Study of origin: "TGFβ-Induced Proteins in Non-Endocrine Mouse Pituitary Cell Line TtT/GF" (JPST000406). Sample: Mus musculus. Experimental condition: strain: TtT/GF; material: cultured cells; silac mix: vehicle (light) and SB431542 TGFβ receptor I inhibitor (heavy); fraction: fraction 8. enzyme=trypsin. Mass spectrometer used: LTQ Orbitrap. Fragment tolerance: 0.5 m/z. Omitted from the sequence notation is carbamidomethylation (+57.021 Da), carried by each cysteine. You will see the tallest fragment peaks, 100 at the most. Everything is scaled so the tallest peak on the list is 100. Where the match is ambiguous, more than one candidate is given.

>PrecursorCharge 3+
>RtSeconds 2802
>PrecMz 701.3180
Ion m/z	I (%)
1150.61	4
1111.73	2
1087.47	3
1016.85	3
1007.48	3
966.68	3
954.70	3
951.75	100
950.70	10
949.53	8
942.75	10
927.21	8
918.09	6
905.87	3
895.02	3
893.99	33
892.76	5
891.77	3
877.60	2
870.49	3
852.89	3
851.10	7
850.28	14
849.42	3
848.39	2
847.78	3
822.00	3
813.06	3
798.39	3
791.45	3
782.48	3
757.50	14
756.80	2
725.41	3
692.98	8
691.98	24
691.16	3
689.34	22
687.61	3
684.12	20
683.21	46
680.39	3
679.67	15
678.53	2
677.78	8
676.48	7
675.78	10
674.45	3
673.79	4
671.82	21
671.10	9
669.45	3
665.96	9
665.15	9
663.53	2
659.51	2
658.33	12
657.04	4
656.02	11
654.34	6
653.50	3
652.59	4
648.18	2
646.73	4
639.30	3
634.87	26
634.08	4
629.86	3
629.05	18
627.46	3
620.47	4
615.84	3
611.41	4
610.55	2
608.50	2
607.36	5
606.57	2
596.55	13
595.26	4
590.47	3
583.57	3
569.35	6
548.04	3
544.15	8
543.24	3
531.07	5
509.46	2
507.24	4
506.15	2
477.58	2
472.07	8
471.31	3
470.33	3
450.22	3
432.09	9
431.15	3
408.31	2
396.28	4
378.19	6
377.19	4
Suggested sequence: AEDSGEYHCVYHFVSAPK[+6.0201]
How sure: secure
Precursor error: +0.7 ppm; Bond coverage: 10 of 17; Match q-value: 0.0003; Protein match: Neuroplastin (Nptn, P97300); Residues: 209-226; Protein's organism: Mus musculus; Residues the ladder does not order: A1-E2, G5-E6, H8-Y11, S15-A16, P17-K18
Fragment annotation:
y4: 408.31
a5: 432.09
y5: 507.24
y15^3: 596.55
y16^3: 634.87
y6: 654.34
y11^2: 675.78
y12^2: 757.50
y7: 791.45
y14^2: 850.28
y15^2: 893.99
b16^2: 927.21
y16^2: 951.75